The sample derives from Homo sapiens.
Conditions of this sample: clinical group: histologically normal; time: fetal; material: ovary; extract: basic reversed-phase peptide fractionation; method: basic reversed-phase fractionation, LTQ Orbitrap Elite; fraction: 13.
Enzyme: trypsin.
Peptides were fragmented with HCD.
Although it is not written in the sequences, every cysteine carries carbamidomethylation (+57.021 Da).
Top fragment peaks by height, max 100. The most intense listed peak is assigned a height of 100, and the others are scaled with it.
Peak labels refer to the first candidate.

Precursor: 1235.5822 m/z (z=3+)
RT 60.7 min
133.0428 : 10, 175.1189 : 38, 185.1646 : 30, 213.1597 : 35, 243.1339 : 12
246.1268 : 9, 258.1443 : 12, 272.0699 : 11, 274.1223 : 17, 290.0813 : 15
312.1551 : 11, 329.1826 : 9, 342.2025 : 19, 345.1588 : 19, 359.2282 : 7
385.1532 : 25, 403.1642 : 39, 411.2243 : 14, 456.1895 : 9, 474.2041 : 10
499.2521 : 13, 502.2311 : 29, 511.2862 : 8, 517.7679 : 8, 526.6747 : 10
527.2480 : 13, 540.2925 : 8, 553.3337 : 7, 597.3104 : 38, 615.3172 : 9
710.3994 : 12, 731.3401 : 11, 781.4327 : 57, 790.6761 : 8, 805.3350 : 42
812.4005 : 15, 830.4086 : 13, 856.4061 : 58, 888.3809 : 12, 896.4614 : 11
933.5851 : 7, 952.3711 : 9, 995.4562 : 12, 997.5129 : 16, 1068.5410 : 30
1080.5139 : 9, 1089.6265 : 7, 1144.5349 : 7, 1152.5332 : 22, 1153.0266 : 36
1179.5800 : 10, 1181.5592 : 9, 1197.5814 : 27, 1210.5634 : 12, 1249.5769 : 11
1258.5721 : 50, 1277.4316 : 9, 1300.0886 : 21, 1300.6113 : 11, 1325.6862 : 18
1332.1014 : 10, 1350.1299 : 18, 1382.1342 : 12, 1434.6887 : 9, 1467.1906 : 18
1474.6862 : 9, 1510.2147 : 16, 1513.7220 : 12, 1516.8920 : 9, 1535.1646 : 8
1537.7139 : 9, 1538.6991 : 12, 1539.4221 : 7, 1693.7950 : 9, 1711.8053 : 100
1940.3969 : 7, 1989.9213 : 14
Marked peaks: y15 (1711.8053), y15²⁺ (856.4061), y7 (781.4327), y23²⁺ (1258.5721), int. LEC (403.1642), y1 (175.1189), y5 (597.3104), y21²⁺ M+1 (1153.0266), b2 (213.1597), y10 (1068.5410), a2 (185.1646), b4 (502.2311), y11 (1197.5814), int. LEC-H2O (385.1532), y21²⁺ (1152.5332), y24-CH4SO²⁺ (1300.0886), b3 (342.2025), int. CLA (345.1588), y12 (1325.6862), int. CL (274.1223), y9 (997.5129), y28²⁺ (1510.2147), b8-H2O (812.4005), int. EC (290.0813), y17 (1989.9213), y9²⁺ (499.2521), int. PDGSGI (527.2480), b8 (830.4086), int. EK (258.1443), y17²⁺ (995.4562), int. LE (243.1339), y6 (710.3994), y23-H2O²⁺ (1249.5769), int. EC-H2O (272.0699), y8 (896.4614), imm(C(cam)) (133.0428), y24²⁺ (1332.1014), int. ECLA (474.2041), y11-H2O (1179.5800), int. CL-CO (246.1268), int. KEA (329.1826), y15-H2O (1693.7950), b5 (615.3172), y19²⁺ (1080.5139), y4 (540.2925)
Likeliest peptide: VLECLASGIVM[Oxidation]PDGSGIYDPCEKEATDAIGHLDR (99%)
Modified residues: oxidation on M11 | Formula: C156H250N42O56S3 | Calculated mass: 3703.7168 Da | Precursor error: +2.2 ppm | Intensity explained: 74% | Species: Homo sapiens | Observed mass: 3703.725 Da | Residues whose order the peaks leave open: V1-L2, S7-G8, I9-V10, P12-D13, G14-S15, G16-I17, Y18-D19, P20-E22, H31-D33